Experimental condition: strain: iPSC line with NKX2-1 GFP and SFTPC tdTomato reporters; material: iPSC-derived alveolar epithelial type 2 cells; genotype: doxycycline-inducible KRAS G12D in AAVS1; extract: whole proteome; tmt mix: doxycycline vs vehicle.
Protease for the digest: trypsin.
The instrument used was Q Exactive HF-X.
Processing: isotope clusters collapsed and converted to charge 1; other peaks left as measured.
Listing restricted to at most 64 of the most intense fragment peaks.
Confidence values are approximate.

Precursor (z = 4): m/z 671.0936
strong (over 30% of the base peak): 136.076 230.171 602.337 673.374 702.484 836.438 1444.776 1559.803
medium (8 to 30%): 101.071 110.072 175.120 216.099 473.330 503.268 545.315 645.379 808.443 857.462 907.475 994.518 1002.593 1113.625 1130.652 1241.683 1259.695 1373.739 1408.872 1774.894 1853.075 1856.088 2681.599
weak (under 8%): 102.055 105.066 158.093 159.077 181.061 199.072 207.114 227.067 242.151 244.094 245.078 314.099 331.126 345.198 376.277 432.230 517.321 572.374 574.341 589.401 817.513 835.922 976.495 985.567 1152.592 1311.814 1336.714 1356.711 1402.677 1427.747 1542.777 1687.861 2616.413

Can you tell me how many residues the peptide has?
Length: 21 residues.

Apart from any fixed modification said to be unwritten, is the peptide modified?
Yes. Present: a TMT 6/10/11-plex tag on the N-terminus and a TMT 6/10/11-plex tag on K20.

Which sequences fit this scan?
[TMT6plex]-DSLGAYASQDANEQGQDLGK[TMT6plex]R (confident)

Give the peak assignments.
101.071 -> imm. Q, 102.055 -> imm. E, 136.076 -> imm. Y, 158.093 -> y1-NH3, 159.077 -> int. AS, 175.120 -> y1, 216.099 -> int. SQ, 230.171 -> cleaved tag, 242.151 -> int. LGA, 244.094 -> int. QD, 331.126 -> int. SQD, 345.198 -> b1, 432.230 -> b2, 517.321 -> a3, 545.315 -> b3, 572.374 -> y3-NH3, 574.341 -> a4, 589.401 -> y3, 602.337 -> b4, 645.379 -> a5, 673.374 -> b5, 702.484 -> y4, 808.443 -> a6, 817.513 -> y5, 835.922 -> y13-NH3^2, 836.438 -> b6, 907.475 -> b7, 976.495 -> b8-H2O, 985.567 -> y7-NH3, 1002.593 -> y7, 1113.625 -> y8-NH3, 1130.652 -> y8, 1241.683 -> y9-H2O, 1259.695 -> y9, 1356.711 -> y10-NH3, 1373.739 -> y10, 1427.747 -> y11-NH3, 1444.776 -> y11, 1542.777 -> y12-NH3, 1559.803 -> y12, 1687.861 -> y13, 1774.894 -> y14